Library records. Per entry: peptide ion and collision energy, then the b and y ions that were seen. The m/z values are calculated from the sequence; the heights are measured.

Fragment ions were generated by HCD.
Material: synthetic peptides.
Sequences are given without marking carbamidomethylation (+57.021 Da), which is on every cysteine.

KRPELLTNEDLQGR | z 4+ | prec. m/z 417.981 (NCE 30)
360.199|100 = y3
232.140|58 = y2
598.817|56 = b10^2+
473.283|53 = y4
476.782|30 = b8^2+
588.310|29 = y5
175.119|23 = y1
369.237|23 = b6^2+
541.304|19 = b9^2+
523.267|17 = y9^2+
419.761|16 = b7^2+
737.467|16 = b6
361.205|14 = b9^3+
624.383|12 = b5
312.695|7 = b5^2+
237.145|6 = y4^2+
838.515|6 = b7
285.203|5 = b2
511.299|4 = b4
655.359|3 = b11^2+
717.353|3 = y6
952.557|2 = b8
180.603|1 = y3^2+

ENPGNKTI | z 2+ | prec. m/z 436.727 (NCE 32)
629.362|100 = y6
315.184|97 = y6^2+
244.093|23 = b2
532.309|23 = y5
132.102|19 = y1
361.245|11 = y3
233.150|7 = y2
475.287|6 = y4
741.353|3 = b7

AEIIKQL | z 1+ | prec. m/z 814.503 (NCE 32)
314.171|100 = b3
201.087|41 = b2
388.255|40 = y3
683.409|27 = b6
427.255|21 = b4
260.160|13 = y2
501.340|9 = y4
555.350|4 = b5
614.424|3 = y5

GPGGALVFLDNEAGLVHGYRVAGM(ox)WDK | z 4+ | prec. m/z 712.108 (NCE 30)
802.904|100 = y14^2+
838.422|88 = y15^2+
552.314|50 = b7
453.246|44 = b6
668.317|44 = y11^2+
1017.479|44 = y18^2+
340.162|38 = b5
699.382|31 = b8
717.851|31 = y12^2+
155.081|25 = b2
765.372|25 = y20^3+
959.965|25 = y17^2+
1074.021|25 = y19^2+
212.103|19 = b3
902.944|19 = y16^2+
927.493|19 = b10
1147.555|19 = y20^2+
147.113|12 = y1
269.124|12 = b4
559.284|12 = y15^3+
599.787|12 = y10^2+
774.393|12 = y13^2+
798.395|12 = y21^3+
812.466|12 = b9
640.312|6 = y17^3+
678.655|6 = y18^3+
708.373|6 = b21^3+
716.349|6 = y19^3+
1041.536|6 = b11
1198.567|6 = y10

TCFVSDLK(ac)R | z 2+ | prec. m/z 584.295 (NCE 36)
906.504|100 = y7
660.367|78 = y5
759.436|63 = y6
262.086|54 = b2
458.309|40 = y3
175.119|18 = y1
409.154|13 = b3
573.336|12 = y4
345.224|5 = y2
1066.535|3 = y8

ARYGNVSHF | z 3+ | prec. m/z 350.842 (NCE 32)
390.177|100 = y3
448.230|89 = b4
562.273|78 = b5
303.145|77 = y2
228.146|75 = b2
166.086|30 = y1
660.310|16 = y6
391.209|14 = b3
489.246|13 = y4

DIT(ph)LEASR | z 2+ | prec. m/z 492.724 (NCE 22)
756.329|100 = y6
462.231|92 = y4
229.118|54 = b2
575.315|39 = y5
333.188|34 = y3
410.132|32 = b3
435.210|15 = y7^2+
652.259|11 = b5
262.151|9 = y2
523.216|7 = b4
175.119|5 = y1

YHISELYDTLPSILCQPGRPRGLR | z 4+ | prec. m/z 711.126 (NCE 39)
301.130|100 = b2
803.952|91 = y14^2+
414.214|38 = b3
743.372|34 = b6
536.303|29 = y14^3+
755.425|22 = y13^2+
630.288|19 = b5
175.119|14 = y1
655.367|13 = y11^2+
711.909|12 = y12^2+
911.017|12 = y16^2+
1021.463|11 = b8
598.825|9 = y10^2+
968.531|9 = y17^2+
598.378|8 = y5
860.494|8 = y15^2+
906.436|8 = b7
345.224|6 = y3
1050.063|6 = y18^2+
454.780|5 = y8^2+
501.246|5 = b4
1122.510|5 = b9
518.810|4 = y9^2+
1106.605|3 = y19^2+
288.203|2 = y2

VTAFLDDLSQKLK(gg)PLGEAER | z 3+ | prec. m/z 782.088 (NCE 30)
771.400|100 = y7
906.976|79 = y15^2+
963.518|67 = y16^2+
1072.571|67 = y18^2+
1037.052|46 = y17^2+
849.463|28 = y14^2+
201.123|24 = b2
735.407|23 = y12^2+
791.949|16 = y13^2+
1013.537|15 = y8
1123.095|15 = y19^2+
561.263|10 = y5
1126.621|10 = y9
419.229|9 = b4
627.862|9 = y10^2+
386.203|8 = y7^2+
175.119|7 = y1
272.160|7 = b3
507.272|7 = y8^2+
375.199|5 = y3
674.347|4 = y6
691.891|4 = y11^2+
787.433|4 = b13^2+
1254.716|4 = y10
532.313|3 = b5
647.340|3 = b6
762.367|3 = b7
1331.721|3 = b12
504.241|2 = y4
1469.807|2 = y12
304.162|1 = y2
563.814|1 = y9^2+
1382.775|1 = y11

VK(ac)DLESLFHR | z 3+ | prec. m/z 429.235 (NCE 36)
459.246|100 = y3
175.119|79 = y1
659.362|67 = y5
385.208|62 = b3
312.178|55 = y2
788.405|40 = y6
270.181|30 = b2
572.330|28 = y4
901.489|16 = y7
1016.516|14 = y8
498.292|11 = b4
230.127|10 = y3^2+
156.593|7 = y2^2+
286.669|3 = y4^2+
627.335|3 = b5
714.367|2 = b6

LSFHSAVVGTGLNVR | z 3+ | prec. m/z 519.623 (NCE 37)
716.405|100 = y7
558.336|86 = y5
643.320|45 = b6
742.388|41 = b7
388.230|38 = y3
659.383|28 = y6
501.314|27 = y4
175.119|20 = y1
815.473|16 = y8
572.283|15 = b5
485.251|12 = b4
274.187|8 = y2
201.123|6 = b2
898.478|4 = b9
841.457|3 = b8
243.129|2 = b4^2+
322.164|2 = b6^2+
330.195|2 = y6^2+
371.698|2 = b7^2+
1072.611|2 = y11
251.161|1 = y4^2+
914.542|1 = y9